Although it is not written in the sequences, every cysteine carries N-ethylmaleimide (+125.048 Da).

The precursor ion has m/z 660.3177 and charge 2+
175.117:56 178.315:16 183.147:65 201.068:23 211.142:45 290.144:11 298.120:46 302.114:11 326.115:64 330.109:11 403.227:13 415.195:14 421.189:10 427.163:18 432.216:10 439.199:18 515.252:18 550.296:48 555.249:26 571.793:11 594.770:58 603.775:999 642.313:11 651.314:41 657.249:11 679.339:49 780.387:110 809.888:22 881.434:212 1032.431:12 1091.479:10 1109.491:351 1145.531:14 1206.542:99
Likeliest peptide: LPCTTEFIDR
Estimated probability: 0.99
Backbone bonds with an ion: 9 of 9
Precursor neutral mass: 1318.621 Da
Stretches of unproven order: none
Peak identities:
175.117 56 y1
178.315 16 ?
183.147 65 a2
201.068 23 ?
211.142 45 b2
290.144 11 y2
298.120 46 internal PC-CO
302.114 11 internal CT-CO
326.115 64 internal PC
330.109 11 internal CT
403.227 13 y3
415.195 14 ?
421.189 10 b3-H2O
427.163 18 internal PCT
432.216 10 y7-H2O^2+
439.199 18 b3
515.252 18 ?
550.296 48 y4
555.249 26 y8^2+
571.793 11 ?
594.770 58 y9-H2O^2+
603.775 999 y9^2+
642.313 11 ?
651.314 41 precursor-H2O^2+
657.249 11 internal PCTTE
679.339 49 y5
780.387 110 y6
809.888 22 ?
881.434 212 y7
1032.431 12 ?
1091.479 10 y8-H2O
1109.491 351 y8
1145.531 14 ?
1206.542 99 y9

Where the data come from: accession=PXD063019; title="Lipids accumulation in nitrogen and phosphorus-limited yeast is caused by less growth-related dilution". Species in the dataset: Yarrowia lipolytica and Rhodotorula toruloides. Sample details: strain: IFO0880; material: cells; method: label-free data-dependent acquisition, Orbitrap Fusion Lumos. Protein cleavage by trypsin. Fragmentation used: HCD.